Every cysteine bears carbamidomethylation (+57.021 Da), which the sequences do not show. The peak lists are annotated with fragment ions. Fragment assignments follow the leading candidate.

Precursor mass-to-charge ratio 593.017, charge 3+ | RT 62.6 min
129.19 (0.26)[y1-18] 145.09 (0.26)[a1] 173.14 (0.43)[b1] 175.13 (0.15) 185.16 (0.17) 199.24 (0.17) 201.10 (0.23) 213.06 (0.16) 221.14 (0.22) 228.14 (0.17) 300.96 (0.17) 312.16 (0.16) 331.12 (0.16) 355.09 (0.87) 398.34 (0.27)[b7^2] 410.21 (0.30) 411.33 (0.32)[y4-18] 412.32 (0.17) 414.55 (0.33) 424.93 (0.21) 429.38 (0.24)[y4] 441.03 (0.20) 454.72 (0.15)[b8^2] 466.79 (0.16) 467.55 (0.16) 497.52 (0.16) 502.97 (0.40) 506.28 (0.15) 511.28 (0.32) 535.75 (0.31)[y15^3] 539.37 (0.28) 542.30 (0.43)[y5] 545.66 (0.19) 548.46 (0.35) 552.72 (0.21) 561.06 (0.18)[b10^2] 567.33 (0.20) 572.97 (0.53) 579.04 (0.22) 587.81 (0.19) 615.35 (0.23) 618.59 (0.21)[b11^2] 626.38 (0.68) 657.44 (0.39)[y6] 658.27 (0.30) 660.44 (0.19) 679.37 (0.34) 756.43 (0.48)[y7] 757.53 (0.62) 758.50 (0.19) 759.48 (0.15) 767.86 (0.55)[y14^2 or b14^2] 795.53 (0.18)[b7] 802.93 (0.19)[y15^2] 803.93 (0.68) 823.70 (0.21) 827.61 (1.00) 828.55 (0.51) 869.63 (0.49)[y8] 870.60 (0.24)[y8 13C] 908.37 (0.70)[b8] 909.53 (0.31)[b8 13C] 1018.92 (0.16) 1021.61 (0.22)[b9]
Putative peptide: [Carbamyl]-EAKRPIGILVDLQGPK
Assignment confidence: 60%
Other possibilities: EAK[Carbamyl]RPIGILVDLQGPK (5%)
These differ only in where the modification sits.

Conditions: Origin (species): Methylorubrum extorquens PA1. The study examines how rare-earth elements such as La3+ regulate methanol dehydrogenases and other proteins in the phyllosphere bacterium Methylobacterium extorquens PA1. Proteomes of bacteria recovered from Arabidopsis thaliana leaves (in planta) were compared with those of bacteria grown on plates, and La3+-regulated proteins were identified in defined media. Sample details: strain: PA1; material: bacterial cells. The proteins had been digested by trypsin. Instrument: Orbitrap Fusion; fragmentation: HCD. The fragment scans are low resolution (about ±0.5 m/z).